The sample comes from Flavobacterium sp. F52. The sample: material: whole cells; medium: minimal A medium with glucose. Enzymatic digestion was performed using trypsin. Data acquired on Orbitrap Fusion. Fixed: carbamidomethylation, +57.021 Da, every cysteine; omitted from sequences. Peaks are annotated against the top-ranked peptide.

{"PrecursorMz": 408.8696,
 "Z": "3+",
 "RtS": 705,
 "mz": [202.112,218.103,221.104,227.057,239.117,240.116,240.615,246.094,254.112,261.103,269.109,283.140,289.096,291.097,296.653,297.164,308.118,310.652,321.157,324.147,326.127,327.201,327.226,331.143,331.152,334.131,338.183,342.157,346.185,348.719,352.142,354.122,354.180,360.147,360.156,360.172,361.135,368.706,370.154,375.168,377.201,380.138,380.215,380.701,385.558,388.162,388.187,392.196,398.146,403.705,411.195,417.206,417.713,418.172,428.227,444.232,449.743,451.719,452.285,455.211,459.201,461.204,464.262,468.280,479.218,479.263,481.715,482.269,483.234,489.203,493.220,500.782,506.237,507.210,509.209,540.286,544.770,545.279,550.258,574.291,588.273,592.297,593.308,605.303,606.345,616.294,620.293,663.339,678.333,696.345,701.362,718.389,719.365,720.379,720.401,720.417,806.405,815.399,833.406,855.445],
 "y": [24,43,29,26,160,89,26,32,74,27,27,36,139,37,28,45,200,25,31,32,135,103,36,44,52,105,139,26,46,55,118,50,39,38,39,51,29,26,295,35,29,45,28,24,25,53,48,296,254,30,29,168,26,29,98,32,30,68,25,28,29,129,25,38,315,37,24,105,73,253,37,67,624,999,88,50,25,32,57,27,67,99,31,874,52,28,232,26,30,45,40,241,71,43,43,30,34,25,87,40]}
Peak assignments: y5+ 605.303; y6+ +I 718.389; y7+ +H 855.445; y7++ 428.227; b2+ +HT 239.117; b3+ +M 370.154; b4+ +H 507.210; b4++ 254.112; b5+ +I 620.293; b5++ 310.652; y5-NH3+ 588.273; y6-NH3+ 701.362; b2-H2O+ 221.104; b3-H2O+ 352.142; b4-H2O+ 489.203; a3+ 342.157; a4+ 479.218; a5+ 592.297; int. INC 388.162; int. INCA 459.201; int. TMHI 483.234
Best match: HTMHIINCAK
Confidence: 0.90
Not ruled out: -
Mods: only the fixed ones
Formula: C51H85N17O14S2
Theoretical neutral mass: 1223.5903 Da
Backbone bonds with an ion: 4 of 9
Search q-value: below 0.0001
Observed mass: 1223.587 Da
Stretches of unproven order: H1-T2, I6-K10